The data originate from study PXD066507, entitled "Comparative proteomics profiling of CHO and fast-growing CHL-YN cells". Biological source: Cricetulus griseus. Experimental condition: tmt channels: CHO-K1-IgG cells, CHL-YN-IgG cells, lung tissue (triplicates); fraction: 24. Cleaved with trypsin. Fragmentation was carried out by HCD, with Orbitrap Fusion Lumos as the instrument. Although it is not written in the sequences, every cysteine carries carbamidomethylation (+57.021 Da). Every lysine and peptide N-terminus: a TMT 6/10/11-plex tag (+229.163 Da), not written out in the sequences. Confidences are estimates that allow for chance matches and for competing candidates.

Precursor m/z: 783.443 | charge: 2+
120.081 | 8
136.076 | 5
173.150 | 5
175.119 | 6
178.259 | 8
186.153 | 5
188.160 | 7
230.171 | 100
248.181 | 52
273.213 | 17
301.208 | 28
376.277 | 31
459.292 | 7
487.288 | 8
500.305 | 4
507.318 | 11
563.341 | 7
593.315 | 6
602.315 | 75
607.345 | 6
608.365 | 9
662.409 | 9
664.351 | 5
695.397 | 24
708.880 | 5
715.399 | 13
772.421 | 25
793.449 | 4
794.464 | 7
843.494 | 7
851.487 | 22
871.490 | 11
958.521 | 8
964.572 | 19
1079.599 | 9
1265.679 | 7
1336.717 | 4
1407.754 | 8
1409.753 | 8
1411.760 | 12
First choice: AWDIGVSTMK (near certain, 99%)
Modifications: only the fixed ones
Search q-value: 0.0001
Order not fixed by the main ion series: none
Fragment ions:
230.17: tag ion
273.21: a1
301.21: b1
376.28: y1
459.29: a2
487.29: b2
507.32: y2
602.32: b3
608.37: y3
695.40: y4
715.40: b4
772.42: b5
794.46: y5
843.49: a6
851.49: y6
871.49: b6
958.52: b7
964.57: y7
1079.60: y8
1265.68: y9